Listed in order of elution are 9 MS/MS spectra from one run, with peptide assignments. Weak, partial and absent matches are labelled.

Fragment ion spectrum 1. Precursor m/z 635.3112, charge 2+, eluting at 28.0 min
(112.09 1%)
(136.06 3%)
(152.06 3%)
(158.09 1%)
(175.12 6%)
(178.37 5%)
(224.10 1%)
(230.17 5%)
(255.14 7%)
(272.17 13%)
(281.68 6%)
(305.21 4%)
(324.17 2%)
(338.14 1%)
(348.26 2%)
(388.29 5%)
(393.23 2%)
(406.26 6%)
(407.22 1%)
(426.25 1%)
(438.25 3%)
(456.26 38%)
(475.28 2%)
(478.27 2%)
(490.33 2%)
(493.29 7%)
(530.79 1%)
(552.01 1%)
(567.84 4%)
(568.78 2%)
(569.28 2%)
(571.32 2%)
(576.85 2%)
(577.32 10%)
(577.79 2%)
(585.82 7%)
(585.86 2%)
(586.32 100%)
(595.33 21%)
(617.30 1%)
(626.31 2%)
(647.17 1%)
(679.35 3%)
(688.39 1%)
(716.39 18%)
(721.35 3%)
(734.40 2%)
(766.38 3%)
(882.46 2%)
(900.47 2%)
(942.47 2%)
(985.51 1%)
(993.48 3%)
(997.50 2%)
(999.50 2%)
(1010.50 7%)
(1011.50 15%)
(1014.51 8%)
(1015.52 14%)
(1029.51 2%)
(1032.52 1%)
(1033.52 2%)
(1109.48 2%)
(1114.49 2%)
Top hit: (+304.21)-TSPGS(+79.97)PSPR (0.90); alternatively (+304.21)-TSPGSPS(+79.97)PR (0.05)
Precursor mass error: -0.6 ppm; Observed mass: 1268.608 Da; Order not shown by the fragments: P3-S5, P6-S7
Ions assigned (top candidate): 586.32 p-H3PO4++; 456.26 y4; 716.39 b5-H3PO4; 272.17 y2; 255.14 y2-NH3; 493.29 b2; 406.26 b1; 175.12 y1; 305.21 intact tag; 766.38 y8-H3PO4; 679.35 y7-H3PO4; 438.25 y4-H2O; 900.47 b7-H3PO4; 626.31 p-H2O++; 475.28 b2-H2O; 112.09 immonium R-NH3; 158.09 y1-NH3

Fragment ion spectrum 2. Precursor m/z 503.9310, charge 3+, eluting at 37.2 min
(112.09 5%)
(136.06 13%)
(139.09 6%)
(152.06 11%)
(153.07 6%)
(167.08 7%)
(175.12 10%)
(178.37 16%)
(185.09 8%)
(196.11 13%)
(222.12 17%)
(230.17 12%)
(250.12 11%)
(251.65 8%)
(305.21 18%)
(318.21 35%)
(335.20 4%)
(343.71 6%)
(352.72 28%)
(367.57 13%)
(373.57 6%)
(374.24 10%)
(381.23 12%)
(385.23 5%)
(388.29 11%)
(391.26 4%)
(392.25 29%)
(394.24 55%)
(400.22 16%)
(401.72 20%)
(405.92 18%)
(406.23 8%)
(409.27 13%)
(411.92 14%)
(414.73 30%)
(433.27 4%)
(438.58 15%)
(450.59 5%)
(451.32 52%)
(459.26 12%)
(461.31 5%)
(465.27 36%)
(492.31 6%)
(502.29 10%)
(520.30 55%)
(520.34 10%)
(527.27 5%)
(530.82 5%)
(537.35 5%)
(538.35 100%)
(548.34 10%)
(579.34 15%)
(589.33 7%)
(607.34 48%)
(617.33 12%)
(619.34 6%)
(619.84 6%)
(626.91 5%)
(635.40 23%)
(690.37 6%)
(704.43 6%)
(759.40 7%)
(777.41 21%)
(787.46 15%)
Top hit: (+304.21)-SQSTS(+79.97)PSK(+304.21) (0.98)
Precursor mass error: -1.4 ppm; Observed mass: 1508.771 Da; Order not shown by the fragments: T4-S5
Ions assigned: 538.35 y2; 520.30 b2; 451.32 y1; 607.34 b3; 318.21 y3++; 392.25 b1; 352.72 y4-H3PO4++; 635.40 y3; 777.41 b5-H3PO4; 305.21 intact tag; 579.34 a3; 520.34 y2-H2O; 502.29 b2-H2O; 185.09 int PS; 589.33 b3-H2O; 167.08 int PS-H2O; 704.43 y4-H3PO4; 690.37 b4-H2O; 492.31 a2

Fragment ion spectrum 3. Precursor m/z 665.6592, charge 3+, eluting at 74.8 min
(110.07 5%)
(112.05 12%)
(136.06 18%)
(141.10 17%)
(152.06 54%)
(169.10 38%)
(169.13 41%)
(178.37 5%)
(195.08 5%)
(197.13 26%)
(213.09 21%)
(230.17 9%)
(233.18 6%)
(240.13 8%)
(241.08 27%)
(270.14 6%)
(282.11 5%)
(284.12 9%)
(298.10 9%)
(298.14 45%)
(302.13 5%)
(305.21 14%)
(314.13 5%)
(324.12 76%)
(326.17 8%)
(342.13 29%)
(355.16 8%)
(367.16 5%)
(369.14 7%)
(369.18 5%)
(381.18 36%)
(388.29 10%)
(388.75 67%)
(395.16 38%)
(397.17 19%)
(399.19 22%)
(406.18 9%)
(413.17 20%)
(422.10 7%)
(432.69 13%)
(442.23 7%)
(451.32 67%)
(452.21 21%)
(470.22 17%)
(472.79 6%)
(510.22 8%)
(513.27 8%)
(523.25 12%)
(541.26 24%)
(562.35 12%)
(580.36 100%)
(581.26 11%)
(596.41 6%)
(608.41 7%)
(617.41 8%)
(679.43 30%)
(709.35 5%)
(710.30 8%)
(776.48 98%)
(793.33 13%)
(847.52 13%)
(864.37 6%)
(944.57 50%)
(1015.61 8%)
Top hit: (+42.01)-S(+79.97)ETAPAETAAPAPVEK(+304.21) (0.90); alternatively (+42.01)-SET(+79.97)APAETAAPAPVEK(+304.21) (0.10)
Precursor mass error: -0.6 ppm; Observed mass: 1993.956 Da; Order not shown by the fragments: S1-A9
Ions assigned (top candidate): 580.36 y2; 776.48 y4; 388.75 y4++; 451.32 y1; 944.57 y6; 298.14 int PAE; 169.13 int PV-CO; 169.10 int AP; 679.43 y3; 342.13 b3-H3PO4; 241.08 b2-H3PO4; 197.13 int PV; 541.26 int PAETAA; 399.19 int ETAP; 413.17 b4-H3PO4; 141.10 int AP-CO; 470.22 int PAETA; 305.21 intact tag; 847.52 y5; 562.35 y2-H2O; 581.26 b6-H3PO4; 284.12 int ETA-H2O; 710.30 b7-H3PO4; 510.22 b5-H3PO4; 326.17 int PVE; 240.13 int APA; 1015.61 y7; 422.10 b3-H2O; 472.79 y6++; 270.14 int TAP; 369.18 int APAE; 302.13 int ETA

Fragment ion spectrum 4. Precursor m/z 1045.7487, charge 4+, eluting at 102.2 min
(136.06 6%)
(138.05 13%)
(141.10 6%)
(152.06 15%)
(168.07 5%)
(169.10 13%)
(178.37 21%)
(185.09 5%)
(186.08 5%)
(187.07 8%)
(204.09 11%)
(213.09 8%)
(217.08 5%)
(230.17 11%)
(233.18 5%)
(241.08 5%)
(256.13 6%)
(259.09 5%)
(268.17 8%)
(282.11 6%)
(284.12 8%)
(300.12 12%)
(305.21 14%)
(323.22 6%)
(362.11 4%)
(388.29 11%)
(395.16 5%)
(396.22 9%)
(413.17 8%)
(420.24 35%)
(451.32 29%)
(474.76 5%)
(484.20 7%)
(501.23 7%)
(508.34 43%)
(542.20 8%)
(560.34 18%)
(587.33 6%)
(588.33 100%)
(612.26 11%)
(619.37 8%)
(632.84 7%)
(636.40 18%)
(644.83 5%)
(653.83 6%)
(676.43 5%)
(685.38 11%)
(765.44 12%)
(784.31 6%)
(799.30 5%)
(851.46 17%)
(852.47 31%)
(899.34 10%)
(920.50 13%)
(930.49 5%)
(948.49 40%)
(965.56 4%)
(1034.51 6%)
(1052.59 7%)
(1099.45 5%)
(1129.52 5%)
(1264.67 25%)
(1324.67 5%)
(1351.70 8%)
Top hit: (+304.21)-DPAPPS(+79.97)PTSTSPAVQPGEEAQGDDLSPDSLSEQGK(+304.21) (0.85); alternatively none of these (0.15)
Precursor mass error: -0.2 ppm; Observed mass: 4178.966 Da; Order not shown by the fragments: P2-A3, P5-L25, P27-D28
Ions assigned: 588.33 b3; 508.34 y2; 420.24 b1; 852.47 y5; 451.32 y1; 1264.67 y9; 636.40 y3; 560.34 a3; 851.46 b6-H3PO4; 305.21 intact tag; 169.10 int PA; 300.12 int SPD; 765.44 y4; 612.26 int PGEEAQ; 685.38 b4; 396.22 int PAVQ; 413.17 int PGEE; 187.07 int GE; 619.37 y3-NH3; 1351.70 y10; 268.17 int PAV; 213.09 int PD; 284.12 int PGE; 632.84 y9++; 1052.59 y7; 484.20 int PGEEA; 141.10 int PA-CO; 282.11 int SPD-H2O; 256.13 int SPA; 185.09 int SP; 259.09 int EE; 217.08 int SE; 1324.67 b11-H3PO4; 1129.52 b8-H2O; 241.08 int EE-H2O; 965.56 y6; 362.11 int PPS(+79.97)

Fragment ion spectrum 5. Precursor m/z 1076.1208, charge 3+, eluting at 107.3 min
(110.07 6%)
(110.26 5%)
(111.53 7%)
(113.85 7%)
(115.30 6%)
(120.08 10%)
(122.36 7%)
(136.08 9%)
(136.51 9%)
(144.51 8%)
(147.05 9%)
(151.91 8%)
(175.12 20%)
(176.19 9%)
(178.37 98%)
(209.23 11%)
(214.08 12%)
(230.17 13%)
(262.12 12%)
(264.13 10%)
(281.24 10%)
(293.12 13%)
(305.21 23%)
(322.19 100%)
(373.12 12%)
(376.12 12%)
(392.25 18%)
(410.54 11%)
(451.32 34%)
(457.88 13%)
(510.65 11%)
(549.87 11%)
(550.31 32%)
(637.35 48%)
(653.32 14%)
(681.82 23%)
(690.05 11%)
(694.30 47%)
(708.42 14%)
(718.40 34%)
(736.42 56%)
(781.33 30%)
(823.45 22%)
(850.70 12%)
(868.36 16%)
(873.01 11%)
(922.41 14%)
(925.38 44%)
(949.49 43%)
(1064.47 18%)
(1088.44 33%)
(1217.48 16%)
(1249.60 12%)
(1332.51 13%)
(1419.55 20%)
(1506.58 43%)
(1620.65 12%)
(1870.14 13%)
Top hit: (+304.21)-SSASVSGS(+79.97)PSDGGFISSDEYGSSPC(+57.02)DFR (0.95)
Precursor mass error: -0.0 ppm; Observed mass: 3225.341 Da; Order not shown by the fragments: S2-A3, G7-I15, P24-D26
Ions assigned: 322.19 y2; 736.42 b5; 637.35 b4; 694.30 y5; 925.38 y8; 1506.58 y13; 949.49 b8-H3PO4; 718.40 b5-H2O; 1088.44 y9; 550.31 b3; 781.33 y6; 305.21 intact tag; 823.45 b6; 1419.55 y12; 175.12 y1; 392.25 b1; 1217.48 y10; 868.36 y7; 708.42 a5; 1332.51 y11; 373.12 int PC(+57.02)D; 262.12 int GGF; 120.08 immonium F; 136.08 immonium Y

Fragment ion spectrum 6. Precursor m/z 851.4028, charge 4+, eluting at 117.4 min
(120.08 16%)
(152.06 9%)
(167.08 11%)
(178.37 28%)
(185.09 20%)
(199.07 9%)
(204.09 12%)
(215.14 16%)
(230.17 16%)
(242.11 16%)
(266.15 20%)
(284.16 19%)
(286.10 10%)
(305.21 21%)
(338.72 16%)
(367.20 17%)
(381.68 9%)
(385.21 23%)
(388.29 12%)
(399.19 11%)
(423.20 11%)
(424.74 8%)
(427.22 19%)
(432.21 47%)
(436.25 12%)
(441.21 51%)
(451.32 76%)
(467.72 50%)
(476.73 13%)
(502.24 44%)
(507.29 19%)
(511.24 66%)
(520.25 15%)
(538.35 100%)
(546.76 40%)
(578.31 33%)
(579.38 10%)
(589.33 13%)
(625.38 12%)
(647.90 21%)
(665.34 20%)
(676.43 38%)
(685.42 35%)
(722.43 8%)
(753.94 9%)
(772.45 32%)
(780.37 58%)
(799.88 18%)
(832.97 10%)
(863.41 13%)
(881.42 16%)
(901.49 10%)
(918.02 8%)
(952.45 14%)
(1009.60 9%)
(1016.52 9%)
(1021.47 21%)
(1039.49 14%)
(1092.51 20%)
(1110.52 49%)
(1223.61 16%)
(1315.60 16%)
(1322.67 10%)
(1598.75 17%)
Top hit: (+304.21)-DSASDTASAIVPSVTPSVDS(+79.97)DDESFSK(+304.21) (0.70); alternatively (+304.21)-DSASDTASAIVPSVTPS(+79.97)VDSDDESFSK(+304.21) (0.25)
Observed mass: 3401.582 Da
Ions assigned (top candidate): 538.35 y2; 451.32 y1; 780.37 b5; 1110.52 b9; 685.42 y3; 578.31 b3; 772.45 y4; 385.21 int PSVT; 305.21 intact tag; 1021.47 b8-H2O; 1092.51 b9-H2O; 185.09 int PS; 665.34 b4; 266.15 int VPS-H2O; 284.16 int VPS; 799.88 y12-H3PO4++; 1598.75 y12-H3PO4; 881.42 b6; 1315.60 y9-H3PO4; 1223.61 b10; 120.08 immonium F; 952.45 b7; 1039.49 b8; 863.41 b6-H2O; 167.08 int PS-H2O; 399.19 int PSVD; 1322.67 b11; 901.49 y5; 1016.52 y6

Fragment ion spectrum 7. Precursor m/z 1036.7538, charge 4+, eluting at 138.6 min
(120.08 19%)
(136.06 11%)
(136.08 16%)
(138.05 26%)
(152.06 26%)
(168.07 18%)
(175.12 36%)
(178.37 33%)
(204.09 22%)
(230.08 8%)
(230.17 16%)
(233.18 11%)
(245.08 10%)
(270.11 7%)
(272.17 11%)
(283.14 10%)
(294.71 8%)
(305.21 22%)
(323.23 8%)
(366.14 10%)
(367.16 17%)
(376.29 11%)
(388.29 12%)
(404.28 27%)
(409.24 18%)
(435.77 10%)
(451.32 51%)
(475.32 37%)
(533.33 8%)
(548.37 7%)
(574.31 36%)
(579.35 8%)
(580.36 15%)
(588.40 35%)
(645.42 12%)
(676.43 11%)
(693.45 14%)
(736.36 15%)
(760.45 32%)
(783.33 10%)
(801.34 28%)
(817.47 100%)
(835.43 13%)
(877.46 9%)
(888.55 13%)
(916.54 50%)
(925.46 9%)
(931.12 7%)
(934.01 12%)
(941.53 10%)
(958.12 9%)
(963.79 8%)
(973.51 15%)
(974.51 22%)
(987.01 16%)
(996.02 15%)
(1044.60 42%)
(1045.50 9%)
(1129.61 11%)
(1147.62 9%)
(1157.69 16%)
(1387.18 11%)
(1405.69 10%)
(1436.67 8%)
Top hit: (+304.21)-VALGDGVQLPPGDYSTT(+79.97)PGGTLFSTT(+79.97)PGGTRIIYDR (0.20); alternatively (+304.21)-VALGDGVQLPPGDYSTT(+79.97)PGGTLFS(+79.97)TTPGGTRIIYDR (0.15); alternatively (+304.21)-VALGDGVQLPPGDYS(+79.97)TTPGGTLFSTT(+79.97)PGGTRIIYDR (0.10); alternatively (+304.21)-VALGDGVQLPPGDYSTT(+79.97)PGGT(+79.97)LFSTTPGGTRIIYDR (0.05); alternatively none of these (0.50)
Observed mass: 4142.986 Da
Ions assigned (top candidate): 817.47 b6; 916.54 b7; 1044.60 b8; 475.32 b2; 175.12 y1; 574.31 y10++; 588.40 b3; 760.45 b5; 404.28 b1; 305.21 intact tag; 120.08 immonium F; 409.24 y6-H2O++; 367.16 int PPGD; 136.08 immonium Y; 1157.69 b9; 996.02 y19-H3PO4++; 888.55 a7; 645.42 b4; 1129.61 y10-H2O; 376.29 a1; 1147.62 y10; 230.08 int GDG; 270.11 int PGD

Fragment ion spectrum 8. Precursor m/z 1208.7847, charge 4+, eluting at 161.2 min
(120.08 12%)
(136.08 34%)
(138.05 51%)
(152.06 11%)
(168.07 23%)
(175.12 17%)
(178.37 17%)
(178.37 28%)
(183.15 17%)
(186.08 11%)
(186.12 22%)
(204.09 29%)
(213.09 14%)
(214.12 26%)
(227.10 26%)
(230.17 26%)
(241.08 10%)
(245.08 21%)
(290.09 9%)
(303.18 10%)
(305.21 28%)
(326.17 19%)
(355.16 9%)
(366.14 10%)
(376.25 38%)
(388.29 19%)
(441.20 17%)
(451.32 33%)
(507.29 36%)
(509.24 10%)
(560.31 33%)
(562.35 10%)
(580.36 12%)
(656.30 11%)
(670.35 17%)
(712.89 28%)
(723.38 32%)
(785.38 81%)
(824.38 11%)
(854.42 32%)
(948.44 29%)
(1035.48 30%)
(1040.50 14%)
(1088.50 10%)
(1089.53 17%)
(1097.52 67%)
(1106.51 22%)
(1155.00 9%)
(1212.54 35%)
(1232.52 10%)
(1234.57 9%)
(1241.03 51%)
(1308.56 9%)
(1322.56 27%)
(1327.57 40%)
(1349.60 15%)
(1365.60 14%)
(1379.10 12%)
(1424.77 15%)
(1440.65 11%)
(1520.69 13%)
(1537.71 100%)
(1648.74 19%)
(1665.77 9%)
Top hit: (+304.21)-AMYDYSAQDEDEVS(+79.97)FRDGDYIVNVQPIDDGWMYGTVQR (0.99)
Precursor mass error: +0.8 ppm; Observed mass: 4831.110 Da; Order not shown by the fragments: E10-V24, G34-V36
Ions assigned: 1537.71 y13; 785.38 b4; 1097.52 y9; 1241.03 b19-H3PO4++; 1327.57 y11; 376.25 b1; 507.29 b2; 1212.54 y10; 136.08 immonium Y; 560.31 y5; 723.38 y6; 854.42 y7; 1035.48 b6; 948.44 b5; 305.21 intact tag; 1322.56 b20-H3PO4++; 214.12 int VN; 186.12 int VN-CO; 1106.51 b7; 245.08 int DE; 326.17 int PID; 1648.74 y14-NH3; 441.20 int PIDD; 175.12 y1; 670.35 b3; 1349.60 b9; 1040.50 y8; 1520.69 y13-NH3; 120.08 immonium F; 1379.10 b21-H3PO4++; 1440.65 y12; 824.38 y14-H2O++; 303.18 y2; 1088.50 b7-H2O; 1155.00 b17-H3PO4++; 1665.77 y14; 1234.57 b8

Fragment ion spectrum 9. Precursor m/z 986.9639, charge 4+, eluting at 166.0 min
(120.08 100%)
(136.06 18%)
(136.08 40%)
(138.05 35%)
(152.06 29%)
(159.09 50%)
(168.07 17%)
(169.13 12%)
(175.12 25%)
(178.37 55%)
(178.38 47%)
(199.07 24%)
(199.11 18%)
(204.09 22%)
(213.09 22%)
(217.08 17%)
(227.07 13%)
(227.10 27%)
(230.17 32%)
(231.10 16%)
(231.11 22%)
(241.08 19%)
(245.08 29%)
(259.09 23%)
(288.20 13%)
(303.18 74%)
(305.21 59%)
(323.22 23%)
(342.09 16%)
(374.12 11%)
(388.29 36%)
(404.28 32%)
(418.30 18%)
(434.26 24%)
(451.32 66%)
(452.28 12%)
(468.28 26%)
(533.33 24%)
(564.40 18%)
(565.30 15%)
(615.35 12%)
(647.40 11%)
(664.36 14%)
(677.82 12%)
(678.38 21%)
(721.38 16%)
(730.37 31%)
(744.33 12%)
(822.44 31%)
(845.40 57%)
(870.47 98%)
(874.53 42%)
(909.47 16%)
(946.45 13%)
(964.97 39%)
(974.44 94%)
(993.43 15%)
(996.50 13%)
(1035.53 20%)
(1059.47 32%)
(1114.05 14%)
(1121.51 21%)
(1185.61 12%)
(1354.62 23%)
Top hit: (+304.21)-YFDDEFTAQSITIT(+79.97)PPDRYDSLDPLELDQR (0.35); alternatively (+304.21)-YFDDEFTAQS(+79.97)ITITPPDRYDSLDPLELDQR (0.25); alternatively (+304.21)-YFDDEFT(+79.97)AQSITITPPDRYDSLDPLELDQR (0.15); alternatively (+304.21)-YFDDEFTAQSIT(+79.97)ITPPDRYDSLDPLELDQR (0.10)
Observed mass: 3943.826 Da
Ions assigned (top candidate): 120.08 immonium F; 870.47 y7; 974.44 b5; 303.18 y2; 305.21 intact tag; 845.40 b4; 136.08 immonium Y; 964.97 y16++; 730.37 b3; 468.28 b1; 175.12 y1; 1121.51 b6; 946.45 a5; 1185.61 y10; 615.35 b2; 744.33 int PPDRYD

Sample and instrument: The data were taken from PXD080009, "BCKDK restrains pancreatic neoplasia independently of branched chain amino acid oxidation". The sample originates from Mus musculus. Pancreas ground under liquid nitrogen, lysed with SDC, S-trap tryptic digestion, TMTpro 16-plex labelling, Fe-NTA phosphopeptide enrichment, nanoLC Orbitrap Fusion Lumos with FAIMS, DDA hrMS2. Recorded for this sample: material: pancreas tissue; extract: phosphopeptide enrichment (Fe-NTA). Proteins were cut into peptides with trypsin. Fragmentation was carried out by HCD, with Orbitrap Fusion Lumos as the instrument.